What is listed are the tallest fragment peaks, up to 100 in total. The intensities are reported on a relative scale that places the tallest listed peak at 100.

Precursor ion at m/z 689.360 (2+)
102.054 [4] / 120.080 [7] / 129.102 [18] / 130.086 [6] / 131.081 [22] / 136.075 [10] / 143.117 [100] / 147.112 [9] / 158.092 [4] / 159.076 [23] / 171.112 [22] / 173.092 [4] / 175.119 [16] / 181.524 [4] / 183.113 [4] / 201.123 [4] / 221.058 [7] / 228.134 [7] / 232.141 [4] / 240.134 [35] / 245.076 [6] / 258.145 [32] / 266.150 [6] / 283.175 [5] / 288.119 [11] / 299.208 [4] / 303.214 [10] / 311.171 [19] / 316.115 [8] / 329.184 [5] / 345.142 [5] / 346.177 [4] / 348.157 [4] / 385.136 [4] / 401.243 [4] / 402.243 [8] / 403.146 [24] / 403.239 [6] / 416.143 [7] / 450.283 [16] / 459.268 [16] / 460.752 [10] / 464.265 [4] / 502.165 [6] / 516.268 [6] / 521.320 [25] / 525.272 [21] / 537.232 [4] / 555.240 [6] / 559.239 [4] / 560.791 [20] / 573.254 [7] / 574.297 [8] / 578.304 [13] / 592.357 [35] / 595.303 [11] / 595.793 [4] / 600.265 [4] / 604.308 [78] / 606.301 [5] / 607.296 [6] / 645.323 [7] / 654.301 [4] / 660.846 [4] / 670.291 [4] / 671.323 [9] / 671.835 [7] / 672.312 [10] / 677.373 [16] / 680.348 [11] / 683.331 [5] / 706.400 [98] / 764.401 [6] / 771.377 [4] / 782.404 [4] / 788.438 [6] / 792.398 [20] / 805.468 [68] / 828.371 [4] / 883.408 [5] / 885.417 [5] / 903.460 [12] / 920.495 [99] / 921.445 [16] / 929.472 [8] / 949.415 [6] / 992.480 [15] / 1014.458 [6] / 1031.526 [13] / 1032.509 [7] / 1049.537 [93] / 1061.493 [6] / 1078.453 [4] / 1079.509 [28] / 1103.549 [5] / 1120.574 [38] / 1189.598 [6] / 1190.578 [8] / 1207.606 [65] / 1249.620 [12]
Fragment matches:
y1	147.112
y2	303.214
y3	450.283
y4	521.320
y5	592.357
y6	706.400
y7	805.468
y7^2	403.239
y8	920.495
y8^2	460.752
y9	1049.537
y9^2	525.272
y10	1120.574
y10^2	560.791
y11	1207.606
y11^2	604.308
y12^2	660.846
b2	171.112
b3	258.145
b4	329.184
b6	573.254
y1-18	129.102
y1-17	130.086
y7-17	788.438
y9-18	1031.526
y9-17	1032.509
y9-18^2	516.268
y10-17	1103.549
y11-18	1189.598
y11-17	1190.578
y11-18^2	595.303
y11-17^2	595.793
b3-18	240.134
b4-18	311.171
b6-18	555.240
b12-18^2	607.296
a2	143.117
precursor-18^2	680.348
internal SA-28	131.081
internal SA	159.076
internal IS-18	183.113
internal IS	201.123
internal ED	245.076
internal SAE	288.119
internal AED	316.115
internal SAED	403.146
E immonium	102.054
F immonium	120.080
Matches:
- GISAEDVNAAFRK	secure
Elemental formula: C59H96N18O20
Monoisotopic mass: 1376.7048 Da
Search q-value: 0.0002

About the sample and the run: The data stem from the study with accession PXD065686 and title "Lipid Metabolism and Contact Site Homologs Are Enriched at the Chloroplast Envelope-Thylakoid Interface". The sample was taken from Lathyrus oleraceus. Conditions of this sample: material: chloroplast membrane fraction; extract: sucrose gradient membrane fraction, in-gel tryptic digest. Proteolysis: trypsin. The spectra were recorded on Orbitrap Eclipse.